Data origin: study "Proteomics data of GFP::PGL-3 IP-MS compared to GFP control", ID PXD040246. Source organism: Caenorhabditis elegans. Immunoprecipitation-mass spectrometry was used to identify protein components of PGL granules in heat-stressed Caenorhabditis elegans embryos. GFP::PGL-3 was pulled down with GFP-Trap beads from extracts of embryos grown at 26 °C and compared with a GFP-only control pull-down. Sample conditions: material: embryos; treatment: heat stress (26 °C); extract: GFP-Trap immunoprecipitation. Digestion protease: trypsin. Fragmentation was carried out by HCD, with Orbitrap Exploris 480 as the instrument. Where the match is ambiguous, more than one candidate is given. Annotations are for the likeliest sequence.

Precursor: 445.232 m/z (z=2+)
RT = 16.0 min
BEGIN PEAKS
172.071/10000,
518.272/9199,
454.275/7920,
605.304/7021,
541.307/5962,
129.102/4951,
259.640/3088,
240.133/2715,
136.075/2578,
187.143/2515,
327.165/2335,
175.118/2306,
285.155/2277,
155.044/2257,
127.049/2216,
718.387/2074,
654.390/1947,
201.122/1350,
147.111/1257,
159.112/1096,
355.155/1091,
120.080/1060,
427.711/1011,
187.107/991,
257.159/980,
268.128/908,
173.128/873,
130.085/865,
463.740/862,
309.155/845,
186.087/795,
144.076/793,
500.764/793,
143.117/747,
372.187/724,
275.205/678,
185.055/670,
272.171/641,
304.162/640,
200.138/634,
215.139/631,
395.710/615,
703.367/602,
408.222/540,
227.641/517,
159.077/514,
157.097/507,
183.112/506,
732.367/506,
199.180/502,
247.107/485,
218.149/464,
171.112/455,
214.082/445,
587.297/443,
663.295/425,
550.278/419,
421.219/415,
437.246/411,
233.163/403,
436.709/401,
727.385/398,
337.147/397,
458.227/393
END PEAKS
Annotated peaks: y1 (175.118); y3 (421.219); y4 (518.272); y4^2+ (259.640); y5 (605.304); y6 (718.387); b2 (172.071); b3 (285.155); b4 (372.187); y4-CH4SO (454.275); y4-CH4SO^2+ (227.641); y5-CH4SO (541.307); y5-H2O (587.297); y6-CH4SO (654.390); b2-NH3 (155.044); b3-NH3 (268.128); b4-NH3 (355.155); a2 (144.076); a3 (257.159); internal-LS-CO (173.128); internal-LS-H2O (183.112); internal-LS (201.122)
Plausible peptides:
* GNLSPVM(+15.99)R: 99%
Modifications: oxidation on M7 | Molecular formula: C36H64N12O12S | Backbone bonds with an ion: 5 of 7 | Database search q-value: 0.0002 | Precursor neutral mass: 888.449 Da | Order taken from the database: G1-N2, V6-M7